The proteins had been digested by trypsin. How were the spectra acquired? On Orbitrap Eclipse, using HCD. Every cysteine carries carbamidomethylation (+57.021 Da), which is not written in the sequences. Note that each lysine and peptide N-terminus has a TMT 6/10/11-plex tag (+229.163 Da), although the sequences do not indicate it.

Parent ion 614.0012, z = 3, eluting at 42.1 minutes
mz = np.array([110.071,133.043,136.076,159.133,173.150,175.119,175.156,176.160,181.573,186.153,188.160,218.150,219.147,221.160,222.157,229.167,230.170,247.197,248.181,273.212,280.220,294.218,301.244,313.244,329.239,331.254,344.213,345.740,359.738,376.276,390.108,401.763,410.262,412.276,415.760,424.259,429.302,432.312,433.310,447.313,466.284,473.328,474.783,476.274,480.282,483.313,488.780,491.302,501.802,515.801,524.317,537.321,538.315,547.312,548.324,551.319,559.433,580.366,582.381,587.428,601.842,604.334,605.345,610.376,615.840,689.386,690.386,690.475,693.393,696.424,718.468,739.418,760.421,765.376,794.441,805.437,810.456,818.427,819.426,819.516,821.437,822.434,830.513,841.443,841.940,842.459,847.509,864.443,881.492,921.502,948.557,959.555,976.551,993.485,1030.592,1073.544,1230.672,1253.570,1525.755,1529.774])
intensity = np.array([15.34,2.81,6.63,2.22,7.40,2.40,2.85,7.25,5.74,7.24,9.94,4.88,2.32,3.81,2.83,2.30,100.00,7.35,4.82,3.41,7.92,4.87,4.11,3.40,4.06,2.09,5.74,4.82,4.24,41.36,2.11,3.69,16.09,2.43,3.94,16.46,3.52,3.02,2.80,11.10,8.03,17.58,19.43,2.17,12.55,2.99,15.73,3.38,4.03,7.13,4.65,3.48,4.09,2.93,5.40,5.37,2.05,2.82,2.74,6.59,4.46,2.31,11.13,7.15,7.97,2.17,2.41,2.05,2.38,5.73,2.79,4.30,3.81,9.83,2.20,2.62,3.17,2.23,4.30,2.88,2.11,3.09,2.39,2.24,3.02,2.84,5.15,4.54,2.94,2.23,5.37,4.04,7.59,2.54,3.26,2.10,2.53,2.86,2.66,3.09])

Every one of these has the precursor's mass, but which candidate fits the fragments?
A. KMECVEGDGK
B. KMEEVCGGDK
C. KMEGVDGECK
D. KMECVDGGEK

The peptide is KMEEVCGGDK (B). Count the b and y ions that match: 11 for A, 17 for B, 9 for C and 9 for D.

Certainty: high, 99%
Ion assignments: y1 = 376.276, y2 = 491.302, y3 = 548.324, y4 = 605.345, y5 = 765.376, y6 = 864.443, y7 = 993.485, y9 = 1253.570, b1 = 587.428, b1++ = 294.218, b2 = 718.468, b2++ = 359.738, b3 = 847.509, b3++ = 424.259, b4 = 976.551, b4++ = 488.780, b5++ = 538.315, a1 = 559.433, a2 = 690.475, a3 = 819.516, a4 = 948.557, CGGD internal = 390.108, imm(C(cam)) = 133.043, cleaved tag = 230.170